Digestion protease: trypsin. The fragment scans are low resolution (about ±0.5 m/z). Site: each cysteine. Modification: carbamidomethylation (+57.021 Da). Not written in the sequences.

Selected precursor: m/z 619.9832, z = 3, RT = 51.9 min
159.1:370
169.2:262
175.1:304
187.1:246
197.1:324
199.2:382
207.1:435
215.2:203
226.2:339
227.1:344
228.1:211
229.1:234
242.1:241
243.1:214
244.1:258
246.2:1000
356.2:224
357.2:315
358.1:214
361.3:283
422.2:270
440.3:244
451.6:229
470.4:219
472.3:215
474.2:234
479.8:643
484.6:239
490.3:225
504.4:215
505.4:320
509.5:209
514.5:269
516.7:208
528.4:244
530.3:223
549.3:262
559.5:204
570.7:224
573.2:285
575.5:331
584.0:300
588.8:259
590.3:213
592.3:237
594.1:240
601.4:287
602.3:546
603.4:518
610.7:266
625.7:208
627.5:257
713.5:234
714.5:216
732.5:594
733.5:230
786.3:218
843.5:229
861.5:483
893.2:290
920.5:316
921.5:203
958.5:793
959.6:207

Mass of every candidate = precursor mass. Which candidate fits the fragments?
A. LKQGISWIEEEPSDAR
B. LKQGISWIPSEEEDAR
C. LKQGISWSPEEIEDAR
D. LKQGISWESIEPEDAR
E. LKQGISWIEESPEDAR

Which one? C, LKQGISWSPEEIEDAR.

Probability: 99%
Fragment matches: {"175.1": "y1+ +R", "246.2": "y2+ +A", "361.3": "y3+ +D", "490.3": "y4+ +E", "603.4": "y5+ +I", "732.5": "y6+ +E", "861.5": "y7+ +E", "958.5": "y8+ +P", "479.8": "y8++", "627.5": "b6+", "472.3": "y4-H2O+", "843.5": "y7-H2O+", "159.1": "immonium W", "733.5": "y6+ isotope", "959.6": "y8+ isotope"}